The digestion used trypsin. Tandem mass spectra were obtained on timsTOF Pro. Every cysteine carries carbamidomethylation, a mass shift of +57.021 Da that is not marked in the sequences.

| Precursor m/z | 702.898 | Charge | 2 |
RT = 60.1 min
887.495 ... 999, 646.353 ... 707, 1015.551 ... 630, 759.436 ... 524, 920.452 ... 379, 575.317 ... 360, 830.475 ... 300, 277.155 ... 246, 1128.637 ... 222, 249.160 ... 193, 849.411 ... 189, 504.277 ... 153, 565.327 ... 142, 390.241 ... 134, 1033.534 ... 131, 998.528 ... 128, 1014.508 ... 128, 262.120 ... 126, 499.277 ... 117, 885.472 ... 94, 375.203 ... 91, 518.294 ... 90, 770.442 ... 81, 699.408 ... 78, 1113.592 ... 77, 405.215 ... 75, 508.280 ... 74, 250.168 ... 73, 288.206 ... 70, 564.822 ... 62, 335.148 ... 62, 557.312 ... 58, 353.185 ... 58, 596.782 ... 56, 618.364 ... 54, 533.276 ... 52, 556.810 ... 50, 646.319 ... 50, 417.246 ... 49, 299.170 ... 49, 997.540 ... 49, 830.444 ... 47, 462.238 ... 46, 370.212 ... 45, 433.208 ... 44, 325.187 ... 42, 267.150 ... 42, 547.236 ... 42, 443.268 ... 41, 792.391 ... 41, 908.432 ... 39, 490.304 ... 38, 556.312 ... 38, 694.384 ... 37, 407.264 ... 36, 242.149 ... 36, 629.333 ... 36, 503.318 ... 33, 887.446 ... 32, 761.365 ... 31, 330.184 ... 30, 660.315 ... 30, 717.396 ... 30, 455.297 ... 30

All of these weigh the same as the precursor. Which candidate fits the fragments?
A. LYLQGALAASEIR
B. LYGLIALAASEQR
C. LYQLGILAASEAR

Answer A: LYLQGALAASEIR. Matches among the b and y ions: 15 for A, 4 for B and 13 for C.

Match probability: 99%
Peak assignments:
- 242.149: internal LQ
- 249.160: a2
- 277.155: b2
- 288.206: y2
- 299.170: internal LQG
- 390.241: b3
- 405.215: internal YLQ
- 417.246: y3
- 462.238: internal YLQG
- 490.304: a4
- 499.277: y10-H2O++
- 504.277: y4
- 508.280: y10++
- 518.294: b4
- 556.312: y11-NH3++
- 556.810: y11-NH3++ isotope
- 557.312: b5-H2O
- 564.822: y11++
- 575.317: b5
- 618.364: a6
- 629.333: b6-NH3
- 646.353: b6
- 694.384: precursor-NH3++
- 759.436: b7
- 830.475: b8
- 887.495: y9
- 997.540: y10-H2O
- 998.528: y10-NH3
- 1015.551: y10
- 1128.637: y11